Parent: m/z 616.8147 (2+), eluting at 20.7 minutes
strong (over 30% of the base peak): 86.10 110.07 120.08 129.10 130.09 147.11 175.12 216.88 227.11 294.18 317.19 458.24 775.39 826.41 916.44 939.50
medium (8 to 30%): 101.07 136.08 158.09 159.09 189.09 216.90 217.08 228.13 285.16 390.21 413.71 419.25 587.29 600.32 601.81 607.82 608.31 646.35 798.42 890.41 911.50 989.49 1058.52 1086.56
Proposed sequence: SRVDELTDAAR
Probability correct: 0.99
PTMs: none | Molecular formula: C49H85N17O20 | Intensity explained: 43% | Backbone bonds with an ion: 6 of 10 | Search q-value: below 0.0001 | Order not fixed by the main ion series: S1-R2, L6-D8
What each peak is:
86.10 imm(L/I)
158.09 y1-NH3
175.12 y1
189.09 int TD-CO
217.08 int TD
227.11 b2-NH3
317.19 y3
458.24 b4
587.29 b5
607.82 parent-H2O++
608.31 parent-NH3++
646.35 y6
775.39 y7
890.41 y8
916.44 b8
989.49 y9
1058.52 b10

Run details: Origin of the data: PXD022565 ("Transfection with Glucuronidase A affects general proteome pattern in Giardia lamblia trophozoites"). The sample was taken from Giardia duodenalis assemblage B. Sample details: strain: WBC6; material: trophozoites; genotype: wild type (untransfected); medium: modified TYI-S-33. The enzyme used for digestion was trypsin. Instrument and fragmentation method: Q Exactive HF, HCD.